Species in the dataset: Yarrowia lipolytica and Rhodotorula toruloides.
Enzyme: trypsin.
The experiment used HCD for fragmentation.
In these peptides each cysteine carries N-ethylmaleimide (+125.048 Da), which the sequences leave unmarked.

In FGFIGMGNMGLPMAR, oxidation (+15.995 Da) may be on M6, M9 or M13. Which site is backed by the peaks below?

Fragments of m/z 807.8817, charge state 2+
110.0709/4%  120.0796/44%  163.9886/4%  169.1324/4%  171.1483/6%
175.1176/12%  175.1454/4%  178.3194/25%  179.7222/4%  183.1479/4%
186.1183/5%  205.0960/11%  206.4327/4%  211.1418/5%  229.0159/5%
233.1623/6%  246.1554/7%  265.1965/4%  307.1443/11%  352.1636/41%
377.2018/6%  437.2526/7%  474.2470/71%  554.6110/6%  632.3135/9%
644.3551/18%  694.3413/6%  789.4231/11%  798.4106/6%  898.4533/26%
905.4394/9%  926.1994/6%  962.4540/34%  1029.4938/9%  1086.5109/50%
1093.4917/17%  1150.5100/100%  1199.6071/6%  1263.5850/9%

The site is M9: FGFIGMGNM[Oxidation]GLPMAR. The site that agrees with y8 at 905.4394 and y9 at 962.4540 is M9 and not M6. The ions y3 at 377.2018, y4 at 474.2470 and y6 at 644.3551 fit M9 and not M13.

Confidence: very high, 99%
Assignments:
- F immonium, 120.0796
- y1, 175.1176
- int(LP-CO), 183.1479
- b2, 205.0960
- int(LP), 211.1418
- y2, 246.1554
- b3, 352.1636
- y3, 377.2018
- y4, 474.2470
- y6, 644.3551
- y9-CH4SO, 898.4533
- y8, 905.4394
- y9, 962.4540
- y10-CH4SO, 1029.4938
- y11-CH4SO, 1086.5109
- y10, 1093.4917
- y11, 1150.5100
- y12, 1263.5850